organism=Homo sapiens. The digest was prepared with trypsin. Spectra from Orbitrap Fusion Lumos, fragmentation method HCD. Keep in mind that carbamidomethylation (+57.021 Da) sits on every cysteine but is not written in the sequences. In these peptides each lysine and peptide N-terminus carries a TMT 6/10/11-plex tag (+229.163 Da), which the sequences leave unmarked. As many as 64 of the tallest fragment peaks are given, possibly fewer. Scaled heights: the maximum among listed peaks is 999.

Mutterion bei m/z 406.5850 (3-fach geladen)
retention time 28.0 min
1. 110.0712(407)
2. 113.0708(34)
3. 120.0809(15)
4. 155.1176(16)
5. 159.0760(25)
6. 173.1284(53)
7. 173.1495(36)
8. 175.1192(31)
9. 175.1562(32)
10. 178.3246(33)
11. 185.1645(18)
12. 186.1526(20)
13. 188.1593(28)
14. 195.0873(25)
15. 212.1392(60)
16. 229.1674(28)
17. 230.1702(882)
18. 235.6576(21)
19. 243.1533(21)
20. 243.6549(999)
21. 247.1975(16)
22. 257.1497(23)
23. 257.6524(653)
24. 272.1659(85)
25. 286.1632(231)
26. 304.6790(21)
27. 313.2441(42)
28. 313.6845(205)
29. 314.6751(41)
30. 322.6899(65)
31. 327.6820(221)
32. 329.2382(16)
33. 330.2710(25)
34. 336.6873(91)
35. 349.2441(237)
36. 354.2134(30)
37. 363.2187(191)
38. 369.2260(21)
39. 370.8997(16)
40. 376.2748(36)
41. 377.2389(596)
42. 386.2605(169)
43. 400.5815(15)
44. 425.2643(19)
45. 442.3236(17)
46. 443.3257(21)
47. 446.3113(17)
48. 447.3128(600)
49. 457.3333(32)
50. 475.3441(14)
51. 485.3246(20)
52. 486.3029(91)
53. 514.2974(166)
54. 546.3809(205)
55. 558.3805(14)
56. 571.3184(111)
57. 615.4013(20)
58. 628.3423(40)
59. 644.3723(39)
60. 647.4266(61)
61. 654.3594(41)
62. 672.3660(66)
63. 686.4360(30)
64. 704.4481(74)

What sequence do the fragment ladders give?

Precursor m/z 406.5850 at 3+ works out to 1216.733 Da neutral mass.

y series, C-terminal residue first, counted from water plus a proton (19.018):
y2 447.3128: +428.2950 = maybe A + K(+229.16); order not shown
y3 546.3809: +99.0681 = V
y4 647.4266: +101.0457 = T
y5 704.4481: +57.0215 = G
Delta mass, final y ion to intact peptide (MH+): 513.29 = maybe F + H, after taking off the terminal +229.16; order not shown

b ions: N-terminus first, starting mass one proton (1.007):
b1 377.2389: +376.2316 = F with the terminal +229.16
b2 514.2974: +137.0585 = H
b3 571.3184: +57.0210 = G
b4 672.3660: +101.0476 = T
Going from the last b ion to the whole peptide (MH+ minus water): 527.36 = a gap, left open

These steps get as far as FHGTV[428.2950], leaving the gaps open.

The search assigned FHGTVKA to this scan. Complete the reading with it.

Gap 428.2950 -> K(+229.16)A (428.295)
Its calculated mass is 1216.733 Da, and the precursor gives 1216.733.

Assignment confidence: 0.95
Assigned peaks: imm(H) at 110.0712 | imm(F) at 120.0809 | int(GT) at 159.0760 | int(HG) at 195.0873 | cleaved tag at 230.1702 | b2²⁺ at 257.6524 | b3²⁺ at 286.1632 | b4-H2O²⁺ at 327.6820 | b4²⁺ at 336.6873 | a1 at 349.2441 | b1 at 377.2389 | p-H2O³⁺ at 400.5815 | y2 at 447.3128 | int(VK) at 457.3333 | a2 at 486.3029 | b2 at 514.2974 | y3 at 546.3809 | int(TVK) at 558.3805 | b3 at 571.3184 | int(GTVK) at 615.4013 | a4 at 644.3723 | y4 at 647.4266 | b4-H2O at 654.3594 | b4 at 672.3660 | y5-H2O at 686.4360 | y5 at 704.4481